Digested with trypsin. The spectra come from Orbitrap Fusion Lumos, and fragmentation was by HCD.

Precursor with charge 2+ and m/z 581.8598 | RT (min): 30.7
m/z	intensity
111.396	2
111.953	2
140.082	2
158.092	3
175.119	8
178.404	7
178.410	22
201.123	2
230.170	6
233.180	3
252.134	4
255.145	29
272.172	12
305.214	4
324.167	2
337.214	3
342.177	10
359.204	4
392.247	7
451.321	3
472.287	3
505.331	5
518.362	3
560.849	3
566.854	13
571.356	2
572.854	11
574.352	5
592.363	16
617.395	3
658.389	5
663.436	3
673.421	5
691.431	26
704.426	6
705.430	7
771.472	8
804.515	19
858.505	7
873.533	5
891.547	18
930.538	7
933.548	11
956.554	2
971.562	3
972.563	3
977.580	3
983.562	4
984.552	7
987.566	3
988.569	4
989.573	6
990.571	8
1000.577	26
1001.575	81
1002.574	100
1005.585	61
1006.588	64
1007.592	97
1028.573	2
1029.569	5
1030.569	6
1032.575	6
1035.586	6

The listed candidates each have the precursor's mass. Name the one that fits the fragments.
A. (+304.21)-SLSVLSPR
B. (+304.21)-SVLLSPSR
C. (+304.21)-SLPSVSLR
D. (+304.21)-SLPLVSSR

Chosen: A ((+304.21)-SLSVLSPR). Compare the matched b and y ions: 13 for A, 5 for B, 5 for C and 5 for D.

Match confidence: 0.99
Matched peaks:
175.119  y1
272.172  y2
359.204  y3
472.287  y4
571.356  y5
658.389  y6
771.472  y7
392.247  b1
505.331  b2
592.363  b3
691.431  b4
804.515  b5
891.547  b6
158.092  y1-NH3
255.145  y2-NH3
342.177  y3-NH3
574.352  b3-H2O
673.421  b4-H2O
873.533  b6-H2O
663.436  a4
572.854  prec-H2O++
305.214  tag ion